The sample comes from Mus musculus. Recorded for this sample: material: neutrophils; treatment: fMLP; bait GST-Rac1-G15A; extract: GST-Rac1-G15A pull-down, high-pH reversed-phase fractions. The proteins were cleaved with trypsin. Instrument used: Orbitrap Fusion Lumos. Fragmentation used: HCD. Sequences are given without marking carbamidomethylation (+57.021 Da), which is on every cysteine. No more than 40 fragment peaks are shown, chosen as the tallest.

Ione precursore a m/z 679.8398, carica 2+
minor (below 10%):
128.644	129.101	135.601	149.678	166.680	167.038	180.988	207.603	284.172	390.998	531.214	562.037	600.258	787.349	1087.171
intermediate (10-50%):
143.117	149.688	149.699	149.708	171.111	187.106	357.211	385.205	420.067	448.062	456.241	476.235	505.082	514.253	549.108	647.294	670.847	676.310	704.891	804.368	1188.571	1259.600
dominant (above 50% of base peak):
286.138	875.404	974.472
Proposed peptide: VADVVAQAEAEEK - 0.99
PTMs: none
Molecular formula: C57H95N15O23
Bonds covered: 8 of 12
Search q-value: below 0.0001
Ion assignments:
129.101: y1-H2O
143.117: a2
171.111: b2
286.138: b3
357.211: a4
385.205: b4
476.235: y4
676.310: y6
787.349: y7-NH3
804.368: y7
875.404: y8
974.472: y9
1188.571: y11
1259.600: y12